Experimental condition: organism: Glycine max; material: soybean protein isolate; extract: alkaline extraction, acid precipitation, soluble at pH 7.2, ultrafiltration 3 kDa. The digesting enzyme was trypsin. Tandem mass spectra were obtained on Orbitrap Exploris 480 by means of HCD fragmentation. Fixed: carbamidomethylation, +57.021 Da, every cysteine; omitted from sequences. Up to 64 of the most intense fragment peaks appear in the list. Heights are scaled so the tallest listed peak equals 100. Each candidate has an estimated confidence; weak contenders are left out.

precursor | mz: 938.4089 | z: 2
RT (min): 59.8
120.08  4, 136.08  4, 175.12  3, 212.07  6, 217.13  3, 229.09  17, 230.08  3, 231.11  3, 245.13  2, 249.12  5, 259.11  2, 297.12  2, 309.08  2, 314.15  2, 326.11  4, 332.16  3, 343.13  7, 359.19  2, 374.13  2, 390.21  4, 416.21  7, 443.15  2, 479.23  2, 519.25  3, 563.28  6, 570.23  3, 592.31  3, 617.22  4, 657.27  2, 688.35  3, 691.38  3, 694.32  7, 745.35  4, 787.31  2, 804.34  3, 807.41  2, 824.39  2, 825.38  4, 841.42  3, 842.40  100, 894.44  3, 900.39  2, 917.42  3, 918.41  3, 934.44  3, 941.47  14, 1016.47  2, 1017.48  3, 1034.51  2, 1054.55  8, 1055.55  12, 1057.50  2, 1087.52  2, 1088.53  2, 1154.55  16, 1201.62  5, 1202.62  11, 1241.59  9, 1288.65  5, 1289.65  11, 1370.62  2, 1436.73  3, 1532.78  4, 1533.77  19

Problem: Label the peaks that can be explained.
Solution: imm F = 120.08 | imm Y = 136.08 | a2 = 249.12 | b2-H2O = 259.11 | y3 = 359.19 | b3-H2O = 374.13 | y4 = 416.21 | y5 = 563.28 | b5-H2O = 617.22 | y6 = 694.32 | y7 = 807.41 | y8 = 894.44 | y9 = 1057.50 | y10 = 1154.55 | y11 = 1241.59 | y12 = 1370.62

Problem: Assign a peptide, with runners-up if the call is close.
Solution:
1) EFDNESPYSIMFGPDK (prob. 0.99)

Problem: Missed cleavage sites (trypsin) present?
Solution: None were missed.

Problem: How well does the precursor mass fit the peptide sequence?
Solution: The calculated m/z equals 938.4089; accordingly, the error equals 0.0 ppm.